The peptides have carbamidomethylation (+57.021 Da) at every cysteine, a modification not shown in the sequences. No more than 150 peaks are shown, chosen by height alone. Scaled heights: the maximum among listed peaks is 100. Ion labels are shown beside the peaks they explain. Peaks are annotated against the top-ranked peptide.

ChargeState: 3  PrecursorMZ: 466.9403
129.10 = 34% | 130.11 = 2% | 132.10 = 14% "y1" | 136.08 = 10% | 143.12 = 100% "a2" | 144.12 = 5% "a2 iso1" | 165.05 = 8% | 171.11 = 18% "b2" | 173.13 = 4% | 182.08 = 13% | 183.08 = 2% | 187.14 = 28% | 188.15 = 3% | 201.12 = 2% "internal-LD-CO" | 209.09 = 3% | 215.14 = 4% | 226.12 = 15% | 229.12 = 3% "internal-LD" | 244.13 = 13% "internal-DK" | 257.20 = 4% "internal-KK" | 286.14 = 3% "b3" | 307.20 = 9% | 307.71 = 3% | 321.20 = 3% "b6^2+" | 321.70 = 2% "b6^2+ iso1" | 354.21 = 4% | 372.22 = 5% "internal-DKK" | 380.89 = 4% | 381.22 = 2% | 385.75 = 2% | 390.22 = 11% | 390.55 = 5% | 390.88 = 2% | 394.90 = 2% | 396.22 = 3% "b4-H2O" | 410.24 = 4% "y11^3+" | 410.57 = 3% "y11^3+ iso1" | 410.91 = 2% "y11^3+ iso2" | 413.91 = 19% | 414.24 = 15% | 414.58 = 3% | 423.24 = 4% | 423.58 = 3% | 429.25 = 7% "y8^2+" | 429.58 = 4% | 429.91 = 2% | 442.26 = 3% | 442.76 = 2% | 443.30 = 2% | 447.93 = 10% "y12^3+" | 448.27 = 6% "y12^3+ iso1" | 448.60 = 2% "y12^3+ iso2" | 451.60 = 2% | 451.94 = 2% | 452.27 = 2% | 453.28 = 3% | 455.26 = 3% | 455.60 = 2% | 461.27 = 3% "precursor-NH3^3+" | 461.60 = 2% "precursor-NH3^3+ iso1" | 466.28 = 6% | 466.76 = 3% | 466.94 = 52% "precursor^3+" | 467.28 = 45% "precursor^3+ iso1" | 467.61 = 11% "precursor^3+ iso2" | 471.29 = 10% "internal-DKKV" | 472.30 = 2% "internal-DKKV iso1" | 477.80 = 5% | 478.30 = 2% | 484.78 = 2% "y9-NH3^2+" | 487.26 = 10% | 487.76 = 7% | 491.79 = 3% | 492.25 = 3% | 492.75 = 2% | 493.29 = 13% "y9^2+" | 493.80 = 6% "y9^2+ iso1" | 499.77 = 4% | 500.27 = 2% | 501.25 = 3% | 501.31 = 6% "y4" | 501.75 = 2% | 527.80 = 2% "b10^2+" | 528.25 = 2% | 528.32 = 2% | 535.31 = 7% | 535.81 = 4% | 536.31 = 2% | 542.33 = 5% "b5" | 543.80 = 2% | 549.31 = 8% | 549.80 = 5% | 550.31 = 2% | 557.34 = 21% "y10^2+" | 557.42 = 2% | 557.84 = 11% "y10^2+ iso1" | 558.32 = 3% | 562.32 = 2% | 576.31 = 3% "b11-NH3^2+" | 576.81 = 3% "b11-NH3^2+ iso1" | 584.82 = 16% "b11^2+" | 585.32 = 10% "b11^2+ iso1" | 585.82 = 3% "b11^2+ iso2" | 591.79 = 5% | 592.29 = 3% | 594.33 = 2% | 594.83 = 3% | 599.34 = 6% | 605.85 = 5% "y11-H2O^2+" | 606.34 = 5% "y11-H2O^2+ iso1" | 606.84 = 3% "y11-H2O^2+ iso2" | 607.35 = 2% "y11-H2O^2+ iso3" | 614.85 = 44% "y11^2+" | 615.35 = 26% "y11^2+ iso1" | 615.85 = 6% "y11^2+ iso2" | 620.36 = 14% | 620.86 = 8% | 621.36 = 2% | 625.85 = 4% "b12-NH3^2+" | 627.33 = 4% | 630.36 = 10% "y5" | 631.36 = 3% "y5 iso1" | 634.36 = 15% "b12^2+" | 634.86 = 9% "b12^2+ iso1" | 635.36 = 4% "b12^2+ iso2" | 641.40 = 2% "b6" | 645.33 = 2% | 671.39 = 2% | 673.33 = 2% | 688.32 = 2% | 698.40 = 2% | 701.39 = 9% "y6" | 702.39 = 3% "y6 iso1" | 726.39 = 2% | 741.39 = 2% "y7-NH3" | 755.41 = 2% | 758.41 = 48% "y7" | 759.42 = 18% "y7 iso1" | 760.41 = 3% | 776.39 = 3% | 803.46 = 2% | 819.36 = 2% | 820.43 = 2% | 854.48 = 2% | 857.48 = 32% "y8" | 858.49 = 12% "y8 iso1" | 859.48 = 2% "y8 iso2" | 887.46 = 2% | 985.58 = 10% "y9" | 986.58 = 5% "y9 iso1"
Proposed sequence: GLDKKVGAERNVL (prob. 99%)
Mods: none; Elemental formula: C60H107N19O19; Monoisotopic mass: 1397.7991 Da; Bonds covered: 12 of 12; Source protein: Heat shock cognate 71 kDa protein (HSPA8, P11142); Protein positions: 184-196; Protein's organism: Homo sapiens; Precursor neutral mass: 1397.799 Da; Stretches of unproven order: none

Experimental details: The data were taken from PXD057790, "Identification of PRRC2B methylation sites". Material from Homo sapiens was analysed. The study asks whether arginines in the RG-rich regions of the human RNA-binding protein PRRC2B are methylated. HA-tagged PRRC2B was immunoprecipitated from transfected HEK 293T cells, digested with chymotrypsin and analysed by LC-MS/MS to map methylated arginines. Sample details: strain: HEK 293T; extract: chymotrypsin digest. Proteins were cut into peptides with chymotrypsin. MS2 spectra: HCD, acquired on Q Exactive.